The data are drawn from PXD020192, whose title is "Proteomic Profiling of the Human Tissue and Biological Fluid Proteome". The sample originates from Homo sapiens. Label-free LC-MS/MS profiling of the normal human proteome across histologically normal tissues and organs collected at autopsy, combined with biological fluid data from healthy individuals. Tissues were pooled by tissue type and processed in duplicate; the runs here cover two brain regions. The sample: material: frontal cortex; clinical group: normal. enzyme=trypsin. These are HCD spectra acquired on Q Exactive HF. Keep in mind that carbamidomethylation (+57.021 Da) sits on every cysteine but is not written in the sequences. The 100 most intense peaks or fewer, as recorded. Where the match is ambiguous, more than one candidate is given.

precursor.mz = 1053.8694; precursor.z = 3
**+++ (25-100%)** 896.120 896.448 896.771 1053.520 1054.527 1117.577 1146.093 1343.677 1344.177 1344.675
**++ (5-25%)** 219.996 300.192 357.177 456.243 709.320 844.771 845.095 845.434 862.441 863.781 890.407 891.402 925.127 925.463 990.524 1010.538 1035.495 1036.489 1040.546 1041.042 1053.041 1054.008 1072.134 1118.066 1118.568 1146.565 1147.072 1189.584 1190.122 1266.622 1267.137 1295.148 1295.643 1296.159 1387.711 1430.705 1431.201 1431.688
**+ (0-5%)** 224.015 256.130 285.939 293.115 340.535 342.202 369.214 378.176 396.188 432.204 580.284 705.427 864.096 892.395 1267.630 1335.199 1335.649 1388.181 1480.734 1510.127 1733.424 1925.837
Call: TVVSSPGPGSGPGPGTTSGASSPARPATPLVPCR
Est. probability: 0.90
Modifications: only the fixed ones
Molecular formula: C133H219N41O46S
Theoretical neutral mass: 3158.5779 Da
Intensity explained: 35%
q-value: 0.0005
Species: Homo sapiens
Measured neutral mass: 3158.586 Da
Fragment assignments: 1344.177: y_29(2+) isotope, 1343.677: y_29(2+), 1344.675: y_29(2+) 2nd isotope, 1146.093: y_24(2+), 1117.577: y_23(2+), 1295.643: y_28(2+) isotope, 1266.622: y_27(2+), 1295.148: y_28(2+), 1431.201: y_31(2+) isotope, 300.192: b_3, 1040.546: y_21(2+), 1430.705: y_31(2+), 1041.042: y_21(2+) isotope, 1010.538: y_9, 1189.584: y_25(2+), 357.177: internal PGTT, 456.243: b_5-H2O, 862.441: y_17(2+), 256.130: internal PGT, 396.188: internal PGPGS, 1335.649: b_16, 432.204: y_3, 369.214: b_4-H2O